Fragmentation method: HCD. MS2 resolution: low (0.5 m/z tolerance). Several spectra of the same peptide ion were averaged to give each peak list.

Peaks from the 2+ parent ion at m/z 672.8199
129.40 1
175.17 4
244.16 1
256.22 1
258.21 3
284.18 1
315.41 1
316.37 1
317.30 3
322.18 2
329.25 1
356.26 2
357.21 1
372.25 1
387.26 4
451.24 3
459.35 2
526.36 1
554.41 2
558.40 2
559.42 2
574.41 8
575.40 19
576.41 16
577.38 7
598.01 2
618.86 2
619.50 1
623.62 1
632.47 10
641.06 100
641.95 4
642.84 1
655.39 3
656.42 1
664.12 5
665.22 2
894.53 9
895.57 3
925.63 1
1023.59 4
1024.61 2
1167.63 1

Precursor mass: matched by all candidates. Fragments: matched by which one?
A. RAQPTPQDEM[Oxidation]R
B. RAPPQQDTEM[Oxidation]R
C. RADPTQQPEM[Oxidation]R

The answer is RAQPTPQDEM[Oxidation]R, option A. In terms of matched b and y ions, the counts are 8 for A, 6 for B and 6 for C.

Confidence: 0.99
Peak identities: y(1)+ (175.17) | y(2)+ (322.18) | b(3)+ (356.26) | y(6)-H2O++ (387.26) | y(3)+ (451.24) | b(5)+ (554.41) | b(8)+ (894.53) | b(8)+ 13C (895.57) | b(9)+ (1023.59) | b(9)+ 13C (1024.61)